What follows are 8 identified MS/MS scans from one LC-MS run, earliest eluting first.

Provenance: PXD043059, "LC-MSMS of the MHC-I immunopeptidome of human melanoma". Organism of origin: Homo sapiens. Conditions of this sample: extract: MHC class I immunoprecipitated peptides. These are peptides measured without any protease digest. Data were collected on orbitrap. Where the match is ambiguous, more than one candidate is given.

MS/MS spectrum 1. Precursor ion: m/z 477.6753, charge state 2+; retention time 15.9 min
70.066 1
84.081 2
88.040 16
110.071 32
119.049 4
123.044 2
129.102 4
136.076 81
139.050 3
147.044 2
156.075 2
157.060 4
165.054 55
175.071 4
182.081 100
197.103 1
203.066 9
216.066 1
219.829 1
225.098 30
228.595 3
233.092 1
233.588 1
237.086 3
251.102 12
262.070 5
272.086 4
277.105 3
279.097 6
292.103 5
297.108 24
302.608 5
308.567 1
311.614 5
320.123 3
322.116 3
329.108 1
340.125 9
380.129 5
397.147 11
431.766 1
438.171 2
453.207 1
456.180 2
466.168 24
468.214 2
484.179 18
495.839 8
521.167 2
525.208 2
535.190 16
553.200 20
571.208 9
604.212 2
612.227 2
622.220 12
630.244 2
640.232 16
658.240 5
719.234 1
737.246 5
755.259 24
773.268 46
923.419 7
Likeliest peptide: HSDGSSSDY
Estimated confidence: firm
Modified residues: none
Matched intensity: 72%
Bond coverage: 7 of 8
Order not fixed by the main ion series: H1-S2
Assigned peaks:
70.066 1 n/a
84.081 2 n/a
88.040 16 immonium D
110.071 32 immonium H
119.049 4 n/a
123.044 2 n/a
129.102 4 n/a
136.076 81 immonium Y
139.050 3 n/a
147.044 2 n/a
156.075 2 n/a
157.060 4 int SS-18
165.054 55 n/a
175.071 4 int SS
182.081 100 y1
197.103 1 a2
203.066 9 int SD
216.066 1 n/a
219.829 1 n/a
225.098 30 b2
228.595 3 n/a
233.092 1 n/a
233.588 1 b5-18^2
237.086 3 n/a
251.102 12 n/a
262.070 5 n/a
272.086 4 n/a
277.105 3 b6-18^2
279.097 6 y2-18
292.103 5 n/a
297.108 24 y2
302.608 5 n/a
308.567 1 n/a
311.614 5 n/a
320.123 3 n/a
322.116 3 b3-18
329.108 1 n/a
340.125 9 b3
380.129 5 n/a
397.147 11 b4
431.766 1 n/a
438.171 2 n/a
453.207 1 n/a
456.180 2 a5
466.168 24 b5-18
468.214 2 n/a
484.179 18 b5
495.839 8 n/a
521.167 2 n/a
525.208 2 n/a
535.190 16 n/a
553.200 20 b6-18
571.208 9 b6
604.212 2 n/a
612.227 2 n/a
622.220 12 n/a
630.244 2 a7
640.232 16 b7-18
658.240 5 b7
719.234 1 n/a
737.246 5 n/a
755.259 24 b8-18
773.268 46 b8
923.419 7 n/a

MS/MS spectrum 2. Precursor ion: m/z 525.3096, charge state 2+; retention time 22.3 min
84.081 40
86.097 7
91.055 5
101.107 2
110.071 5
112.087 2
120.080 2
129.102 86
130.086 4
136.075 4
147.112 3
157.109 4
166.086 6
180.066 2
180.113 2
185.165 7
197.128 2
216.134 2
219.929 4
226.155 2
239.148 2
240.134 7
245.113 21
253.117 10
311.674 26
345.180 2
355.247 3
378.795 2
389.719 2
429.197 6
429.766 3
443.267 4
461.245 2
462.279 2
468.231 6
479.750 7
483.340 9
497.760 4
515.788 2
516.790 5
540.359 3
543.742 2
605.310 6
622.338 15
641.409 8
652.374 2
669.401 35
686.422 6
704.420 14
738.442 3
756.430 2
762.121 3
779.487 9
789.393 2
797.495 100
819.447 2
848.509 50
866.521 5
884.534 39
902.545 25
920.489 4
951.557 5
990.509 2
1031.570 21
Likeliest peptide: RVVKGEKSF
Estimated confidence: firm
Modified residues: none
Matched intensity: 42%
Bond coverage: 6 of 8
Order not fixed by the main ion series: R1-V3
Assigned peaks:
84.081 40 immonium K-17
86.097 7 n/a
91.055 5 n/a
101.107 2 immonium K
110.071 5 n/a
112.087 2 immonium R-17
120.080 2 immonium F
129.102 86 n/a
130.086 4 n/a
136.075 4 n/a
147.112 3 n/a
157.109 4 n/a
166.086 6 y1
180.066 2 n/a
180.113 2 n/a
185.165 7 n/a
197.128 2 n/a
216.134 2 n/a
219.929 4 n/a
226.155 2 n/a
239.148 2 b2-17
240.134 7 n/a
245.113 21 n/a
253.117 10 y2
311.674 26 n/a
345.180 2 n/a
355.247 3 b3
378.795 2 n/a
389.719 2 n/a
429.197 6 n/a
429.766 3 n/a
443.267 4 n/a
461.245 2 n/a
462.279 2 n/a
468.231 6 n/a
479.750 7 n/a
483.340 9 b4
497.760 4 n/a
515.788 2 n/a
516.790 5 parent-17^2
540.359 3 b5
543.742 2 n/a
605.310 6 n/a
622.338 15 n/a
641.409 8 a6
652.374 2 b6-17
669.401 35 b6
686.422 6 n/a
704.420 14 n/a
738.442 3 n/a
756.430 2 n/a
762.121 3 n/a
779.487 9 b7-18
789.393 2 n/a
797.495 100 b7
819.447 2 n/a
848.509 50 n/a
866.521 5 b8-18
884.534 39 b8
902.545 25 n/a
920.489 4 n/a
951.557 5 n/a
990.509 2 n/a
1031.570 21 n/a

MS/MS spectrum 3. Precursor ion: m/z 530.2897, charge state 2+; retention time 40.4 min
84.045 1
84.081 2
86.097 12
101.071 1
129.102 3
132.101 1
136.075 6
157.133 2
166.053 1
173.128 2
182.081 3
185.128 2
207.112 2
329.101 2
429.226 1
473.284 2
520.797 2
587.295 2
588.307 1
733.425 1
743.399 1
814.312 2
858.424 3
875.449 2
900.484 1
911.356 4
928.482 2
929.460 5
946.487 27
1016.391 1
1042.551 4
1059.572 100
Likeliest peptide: IAMRDRNAL
Estimated confidence: firm
Modified residues: none
Matched intensity: 82%
Bond coverage: 7 of 8
Order not fixed by the main ion series: M3-R4
Assigned peaks:
84.045 1 n/a
84.081 2 n/a
86.097 12 immonium L/I
101.071 1 n/a
129.102 3 n/a
132.101 1 y1
136.075 6 n/a
157.133 2 a2
166.053 1 n/a
173.128 2 n/a
182.081 3 n/a
185.128 2 b2
207.112 2 n/a
329.101 2 n/a
429.226 1 b7^2
473.284 2 y4
520.797 2 n/a
587.295 2 b5
588.307 1 y5
733.425 1 n/a
743.399 1 b6
814.312 2 n/a
858.424 3 y7-17
875.449 2 y7
900.484 1 a8
911.356 4 n/a
928.482 2 b8
929.460 5 y8-17
946.487 27 y8
1016.391 1 n/a
1042.551 4 n/a
1059.572 100 parent

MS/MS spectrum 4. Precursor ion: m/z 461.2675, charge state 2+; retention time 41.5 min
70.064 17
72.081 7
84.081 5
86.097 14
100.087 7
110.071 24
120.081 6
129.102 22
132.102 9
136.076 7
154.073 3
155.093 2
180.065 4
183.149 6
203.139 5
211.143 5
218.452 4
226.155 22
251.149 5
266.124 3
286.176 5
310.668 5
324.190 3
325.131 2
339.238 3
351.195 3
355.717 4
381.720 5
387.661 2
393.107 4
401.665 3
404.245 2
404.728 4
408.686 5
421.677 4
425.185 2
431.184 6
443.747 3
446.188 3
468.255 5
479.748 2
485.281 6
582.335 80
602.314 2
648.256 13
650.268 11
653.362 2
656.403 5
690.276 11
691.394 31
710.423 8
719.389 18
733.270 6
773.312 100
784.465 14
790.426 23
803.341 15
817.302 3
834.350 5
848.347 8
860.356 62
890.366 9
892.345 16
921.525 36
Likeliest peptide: HQRPTVAL
Estimated confidence: good
Modified residues: none
Matched intensity: 29%
Bond coverage: 5 of 7
Order not fixed by the main ion series: R3-T5
Assigned peaks:
70.064 17 immonium P
72.081 7 immonium V
84.081 5 n/a
86.097 14 immonium L/I
100.087 7 n/a
110.071 24 immonium H
120.081 6 n/a
129.102 22 n/a
132.102 9 y1
136.076 7 n/a
154.073 3 n/a
155.093 2 n/a
180.065 4 n/a
183.149 6 n/a
203.139 5 y2
211.143 5 n/a
218.452 4 n/a
226.155 22 n/a
251.149 5 n/a
266.124 3 b2
286.176 5 n/a
310.668 5 b5^2
324.190 3 n/a
325.131 2 n/a
339.238 3 n/a
351.195 3 b6-18^2
355.717 4 n/a
381.720 5 n/a
387.661 2 n/a
393.107 4 n/a
401.665 3 n/a
404.245 2 n/a
404.728 4 n/a
408.686 5 n/a
421.677 4 n/a
425.185 2 n/a
431.184 6 n/a
443.747 3 n/a
446.188 3 n/a
468.255 5 n/a
479.748 2 n/a
485.281 6 n/a
582.335 80 n/a
602.314 2 b5-18
648.256 13 n/a
650.268 11 n/a
653.362 2 n/a
656.403 5 y6
690.276 11 n/a
691.394 31 a6
710.423 8 n/a
719.389 18 b6
733.270 6 n/a
773.312 100 n/a
784.465 14 y7
790.426 23 b7
803.341 15 n/a
817.302 3 n/a
834.350 5 n/a
848.347 8 n/a
860.356 62 n/a
890.366 9 n/a
892.345 16 n/a
921.525 36 parent

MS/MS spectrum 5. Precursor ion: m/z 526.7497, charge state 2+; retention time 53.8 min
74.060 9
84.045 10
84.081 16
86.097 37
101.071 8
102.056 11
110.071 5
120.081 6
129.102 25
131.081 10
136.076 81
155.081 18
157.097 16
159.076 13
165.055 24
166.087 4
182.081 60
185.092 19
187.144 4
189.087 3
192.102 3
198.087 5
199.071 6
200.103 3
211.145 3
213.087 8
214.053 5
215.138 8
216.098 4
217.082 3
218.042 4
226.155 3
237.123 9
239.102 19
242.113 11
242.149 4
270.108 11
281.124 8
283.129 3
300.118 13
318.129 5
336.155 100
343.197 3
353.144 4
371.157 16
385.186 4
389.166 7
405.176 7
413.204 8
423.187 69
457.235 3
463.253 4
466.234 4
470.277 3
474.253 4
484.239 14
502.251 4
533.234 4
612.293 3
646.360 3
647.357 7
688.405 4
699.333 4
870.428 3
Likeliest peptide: ASETLQSPGY
Estimated confidence: firm
Modified residues: none
Matched intensity: 78%
Bond coverage: 7 of 9
Order not fixed by the main ion series: A1-S2, E3-T4
Assigned peaks:
74.060 9 immonium T
84.045 10 immonium E-18
84.081 16 n/a
86.097 37 immonium L/I
101.071 8 immonium Q
102.056 11 immonium E
110.071 5 n/a
120.081 6 n/a
129.102 25 n/a
131.081 10 a2
136.076 81 immonium Y
155.081 18 int PG
157.097 16 int SP-28
159.076 13 b2
165.055 24 n/a
166.087 4 n/a
182.081 60 y1
185.092 19 int SP
187.144 4 int TL-28
189.087 3 int SE-28
192.102 3 n/a
198.087 5 int QS-18
199.071 6 int SE-18
200.103 3 n/a
211.145 3 n/a
213.087 8 n/a
214.053 5 n/a
215.138 8 int TL
216.098 4 int QS
217.082 3 int SE
218.042 4 n/a
226.155 3 n/a
237.123 9 n/a
239.102 19 y2
242.113 11 int SPG
242.149 4 int LQ
270.108 11 b3-18
281.124 8 n/a
283.129 3 n/a
300.118 13 int SET-18
318.129 5 int SET
336.155 100 y3
343.197 3 int TLQ
353.144 4 n/a
371.157 16 b4-18
385.186 4 n/a
389.166 7 b4
405.176 7 y4-18
413.204 8 n/a
423.187 69 y4
457.235 3 n/a
463.253 4 n/a
466.234 4 n/a
470.277 3 n/a
474.253 4 a5
484.239 14 b5-18
502.251 4 b5
533.234 4 y5-18
612.293 3 b6-18
646.360 3 n/a
647.357 7 n/a
688.405 4 n/a
699.333 4 b7-18
870.428 3 n/a

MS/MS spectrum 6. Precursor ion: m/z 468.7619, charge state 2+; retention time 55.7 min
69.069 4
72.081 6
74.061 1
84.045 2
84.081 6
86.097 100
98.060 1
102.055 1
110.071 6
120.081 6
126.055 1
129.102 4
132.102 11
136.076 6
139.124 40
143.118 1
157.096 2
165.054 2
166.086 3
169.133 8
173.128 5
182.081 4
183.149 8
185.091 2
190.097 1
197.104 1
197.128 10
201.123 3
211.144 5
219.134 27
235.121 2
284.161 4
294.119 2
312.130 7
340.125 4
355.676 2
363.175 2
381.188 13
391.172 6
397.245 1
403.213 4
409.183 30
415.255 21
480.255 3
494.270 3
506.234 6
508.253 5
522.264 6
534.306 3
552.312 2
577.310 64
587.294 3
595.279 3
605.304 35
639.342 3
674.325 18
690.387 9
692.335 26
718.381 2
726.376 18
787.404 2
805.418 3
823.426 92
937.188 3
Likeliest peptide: IPSSHPVSL
Estimated confidence: firm
Modified residues: none
Matched intensity: 65%
Bond coverage: 7 of 8
Order not fixed by the main ion series: P6-V7
Assigned peaks:
69.069 4 n/a
72.081 6 immonium V
74.061 1 n/a
84.045 2 n/a
84.081 6 n/a
86.097 100 immonium L/I
98.060 1 n/a
102.055 1 n/a
110.071 6 immonium H
120.081 6 n/a
126.055 1 n/a
129.102 4 n/a
132.102 11 y1
136.076 6 n/a
139.124 40 n/a
143.118 1 n/a
157.096 2 int PS-28
165.054 2 n/a
166.086 3 n/a
169.133 8 int PV-28
173.128 5 n/a
182.081 4 n/a
183.149 8 a2
185.091 2 int PS
190.097 1 n/a
197.104 1 n/a
197.128 10 int PV
201.123 3 y2-18
211.144 5 b2
219.134 27 y2
235.121 2 int HP
284.161 4 int PVS
294.119 2 int SSH-18
312.130 7 int SSH
340.125 4 n/a
355.676 2 n/a
363.175 2 n/a
381.188 13 n/a
391.172 6 n/a
397.245 1 y4-18
403.213 4 b8^2
409.183 30 int PSSH
415.255 21 y4
480.255 3 n/a
494.270 3 a5
506.234 6 int PSSHP
508.253 5 n/a
522.264 6 b5
534.306 3 y5-18
552.312 2 y5
577.310 64 n/a
587.294 3 n/a
595.279 3 n/a
605.304 35 int PSSHPV
639.342 3 y6
674.325 18 n/a
690.387 9 a7
692.335 26 n/a
718.381 2 b7
726.376 18 y7
787.404 2 b8-18
805.418 3 b8
823.426 92 y8
937.188 3 n/a

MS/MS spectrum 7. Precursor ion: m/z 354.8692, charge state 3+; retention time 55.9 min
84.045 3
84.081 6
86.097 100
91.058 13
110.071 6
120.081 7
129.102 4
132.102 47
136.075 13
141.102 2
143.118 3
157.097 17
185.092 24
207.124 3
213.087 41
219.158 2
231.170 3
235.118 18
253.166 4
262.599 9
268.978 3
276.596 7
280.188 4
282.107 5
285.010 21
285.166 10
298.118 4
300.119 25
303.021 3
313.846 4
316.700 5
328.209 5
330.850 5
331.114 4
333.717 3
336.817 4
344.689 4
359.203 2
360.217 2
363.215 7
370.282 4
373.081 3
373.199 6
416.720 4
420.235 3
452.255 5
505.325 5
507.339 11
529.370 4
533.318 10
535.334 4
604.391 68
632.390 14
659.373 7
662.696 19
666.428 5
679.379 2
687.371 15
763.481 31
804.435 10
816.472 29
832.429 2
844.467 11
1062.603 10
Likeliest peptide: SPDPHKGLVL
Estimated confidence: firm
Modified residues: none
Matched intensity: 44%
Bond coverage: 6 of 9
Order not fixed by the main ion series: S1-P2, K6-L8
Assigned peaks:
84.045 3 n/a
84.081 6 immonium K-17
86.097 100 immonium L/I
91.058 13 n/a
110.071 6 immonium H
120.081 7 n/a
129.102 4 n/a
132.102 47 y1
136.075 13 n/a
141.102 2 n/a
143.118 3 n/a
157.097 17 a2
185.092 24 b2
207.124 3 n/a
213.087 41 n/a
219.158 2 n/a
231.170 3 y2
235.118 18 n/a
253.166 4 n/a
262.599 9 n/a
268.978 3 n/a
276.596 7 n/a
280.188 4 n/a
282.107 5 b3-18
285.010 21 n/a
285.166 10 n/a
298.118 4 n/a
300.119 25 b3
303.021 3 n/a
313.846 4 n/a
316.700 5 n/a
328.209 5 n/a
330.850 5 n/a
331.114 4 n/a
333.717 3 y6^2
336.817 4 n/a
344.689 4 n/a
359.203 2 n/a
360.217 2 n/a
363.215 7 int PHK
370.282 4 n/a
373.081 3 n/a
373.199 6 n/a
416.720 4 b8^2
420.235 3 int PHKG
452.255 5 n/a
505.325 5 n/a
507.339 11 n/a
529.370 4 y5
533.318 10 int PHKGL
535.334 4 n/a
604.391 68 n/a
632.390 14 int PHKGLV
659.373 7 n/a
662.696 19 n/a
666.428 5 y6
679.379 2 n/a
687.371 15 n/a
763.481 31 y7
804.435 10 a8
816.472 29 n/a
832.429 2 b8
844.467 11 n/a
1062.603 10 n/a

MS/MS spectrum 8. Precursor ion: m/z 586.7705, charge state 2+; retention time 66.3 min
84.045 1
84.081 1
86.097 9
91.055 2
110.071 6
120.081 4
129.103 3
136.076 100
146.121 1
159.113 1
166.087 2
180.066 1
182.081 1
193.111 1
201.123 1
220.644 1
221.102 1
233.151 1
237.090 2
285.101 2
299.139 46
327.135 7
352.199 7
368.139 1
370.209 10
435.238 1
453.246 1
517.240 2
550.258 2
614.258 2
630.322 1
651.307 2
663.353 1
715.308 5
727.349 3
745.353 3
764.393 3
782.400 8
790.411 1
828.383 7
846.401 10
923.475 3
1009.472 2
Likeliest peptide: YYTDIM(+15.99)HTL
Estimated confidence: firm
Modified residues: oxidation on M6
Matched intensity: 83%
Bond coverage: 7 of 8
Order not fixed by the main ion series: T8-L9
Assigned peaks:
84.045 1 n/a
84.081 1 n/a
86.097 9 immonium L/I
91.055 2 n/a
110.071 6 immonium H
120.081 4 n/a
129.103 3 n/a
136.076 100 immonium Y
146.121 1 n/a
159.113 1 n/a
166.087 2 n/a
180.066 1 n/a
182.081 1 n/a
193.111 1 n/a
201.123 1 n/a
220.644 1 n/a
221.102 1 n/a
233.151 1 y2
237.090 2 n/a
285.101 2 int M(+15.99)H
299.139 46 a2
327.135 7 b2
352.199 7 y3-18
368.139 1 n/a
370.209 10 y3
435.238 1 n/a
453.246 1 y4-64
517.240 2 y4
550.258 2 n/a
614.258 2 n/a
630.322 1 y5
651.307 2 n/a
663.353 1 n/a
715.308 5 n/a
727.349 3 y6-18
745.353 3 y6
764.393 3 n/a
782.400 8 y7-64
790.411 1 n/a
828.383 7 y7-18
846.401 10 y7
923.475 3 n/a
1009.472 2 y8